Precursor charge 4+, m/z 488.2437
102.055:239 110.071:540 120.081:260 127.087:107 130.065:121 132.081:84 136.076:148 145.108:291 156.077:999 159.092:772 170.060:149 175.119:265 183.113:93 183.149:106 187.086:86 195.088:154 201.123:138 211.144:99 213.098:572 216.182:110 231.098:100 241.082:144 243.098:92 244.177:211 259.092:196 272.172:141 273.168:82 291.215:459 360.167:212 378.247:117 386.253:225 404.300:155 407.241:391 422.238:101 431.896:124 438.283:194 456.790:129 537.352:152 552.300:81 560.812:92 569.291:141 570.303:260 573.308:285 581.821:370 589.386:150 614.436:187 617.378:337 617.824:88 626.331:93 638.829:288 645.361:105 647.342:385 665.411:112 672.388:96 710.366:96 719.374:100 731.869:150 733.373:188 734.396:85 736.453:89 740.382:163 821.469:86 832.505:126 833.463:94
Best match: [Acetyl]-AEEVWMGTWRPHRPR
Reliability: 90%
Other contenders: none
Elemental formula: C87H128N28O22S
Monoisotopic mass: 1948.9479 Da
Share of listed intensity explained: 31%
Bonds covered: 6 of 14
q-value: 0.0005
Source protein: Ciliary microtubule associated protein 1A (Cimap1a, Q920N1)
Position in protein: 2-16
Organism: Mus musculus
Measured neutral mass: 1948.946 Da
Fragment annotation: 102.06 -> Imm-E; 110.07 -> Imm-H; 159.09 -> Imm-W; 175.12 -> y1; 243.10 -> b2; 272.17 -> y2; 431.90 -> y10+++; 573.31 -> y9-NH3++; 581.82 -> y9++; 638.83 -> y10-NH3++; 645.36 -> y5-NH3; 647.34 -> y10++; 731.87 -> y11-NH3++; 740.38 -> y11++

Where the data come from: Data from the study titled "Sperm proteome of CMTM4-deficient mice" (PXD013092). Source species: Mus musculus. Recorded for this sample: material: sperm; itraq mix: Cmtm4 knockout and wild type. The peptides come from proteins digested with trypsin. Data acquired on Q Exactive.